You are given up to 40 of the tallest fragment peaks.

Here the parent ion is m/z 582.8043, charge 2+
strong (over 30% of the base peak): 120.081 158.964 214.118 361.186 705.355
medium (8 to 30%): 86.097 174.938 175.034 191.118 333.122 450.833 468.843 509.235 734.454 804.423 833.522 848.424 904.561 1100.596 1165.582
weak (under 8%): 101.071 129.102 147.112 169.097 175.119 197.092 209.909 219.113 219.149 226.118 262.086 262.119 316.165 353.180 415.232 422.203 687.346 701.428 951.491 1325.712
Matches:
1. VNFVPVSGW[Dioxidation]K: 85%
Mods: dioxidation on W9
Mass error: -3.0 ppm
Intensity explained: 56%
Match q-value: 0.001
Source protein: Elongation factor 1-alpha (ef1a, A0A060HQ54)
Protein positions: 188-197
Protein's organism: Nitrososphaera viennensis
Precursor neutral mass: 1163.594 Da
Residues the ladder does not order: V1-N2, P5-V6, G8-W9
Explained peaks:
705.355 → y6
214.118 → b2
361.186 → b3
120.081 → F immonium
509.235 → y4
804.423 → y7
129.102 → y1-H2O
951.491 → y8
147.112 → y1
197.092 → b2-NH3
687.346 → y6-H2O
422.203 → y3
262.119 → int(NF)
353.180 → y6++

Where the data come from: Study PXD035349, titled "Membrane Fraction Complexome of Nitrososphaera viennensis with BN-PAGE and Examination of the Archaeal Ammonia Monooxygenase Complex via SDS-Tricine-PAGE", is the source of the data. Sample: Nitrososphaera viennensis EN76. The sample: strain: EN76; material: membrane fraction; medium: freshwater medium with ammonium chloride and pyruvate; setting: continuous bioreactor culture; extract: n-dodecyl-beta-D-maltoside solubilised membrane proteins, gel bands. Cleaved with trypsin. Measurements were performed with Q Exactive HF as the instrument. The software merged each recognised isotope cluster into one peak at charge 1.